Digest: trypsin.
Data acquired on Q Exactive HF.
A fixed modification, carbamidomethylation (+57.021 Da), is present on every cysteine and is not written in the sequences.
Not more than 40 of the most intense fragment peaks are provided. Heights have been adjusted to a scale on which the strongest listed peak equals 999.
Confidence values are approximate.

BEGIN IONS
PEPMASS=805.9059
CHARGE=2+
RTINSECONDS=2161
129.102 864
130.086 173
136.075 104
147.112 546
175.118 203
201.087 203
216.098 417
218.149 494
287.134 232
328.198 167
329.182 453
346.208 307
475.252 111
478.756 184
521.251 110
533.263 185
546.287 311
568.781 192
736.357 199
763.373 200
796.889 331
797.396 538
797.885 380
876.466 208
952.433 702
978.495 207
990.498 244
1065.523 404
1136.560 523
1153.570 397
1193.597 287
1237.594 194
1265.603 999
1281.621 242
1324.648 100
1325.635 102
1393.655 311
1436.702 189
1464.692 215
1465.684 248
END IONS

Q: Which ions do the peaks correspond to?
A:
  1265.60 b11
  129.10 y1-H2O
  952.43 b8
  147.11 y1
  797.40 precursor-NH3++
  1136.56 b10
  218.15 y2
  329.18 y3-NH3
  1065.52 b9
  796.89 precursor-H2O++
  1393.66 b12
  546.29 y5
  346.21 y3
  1465.68 b13 M+1
  1464.69 b13
  201.09 internal-AE
  736.36 b6
  568.78 b10++
  1436.70 a13
  533.26 b9++
  130.09 y1-NH3
  328.20 y3-H2O
  475.25 y4
  136.08 Imm-Y

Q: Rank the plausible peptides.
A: SSYRELSEIAEQAK
Probability: 0.99

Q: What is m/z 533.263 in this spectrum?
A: m/z 533.263 = b9++; the first 9 residues (SSYRELSEI), charge 2+.

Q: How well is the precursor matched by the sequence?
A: The m/z should be 805.9047 in theory, so the error is +1.5 ppm.

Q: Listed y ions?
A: y1, y2, y3, y4 and y5.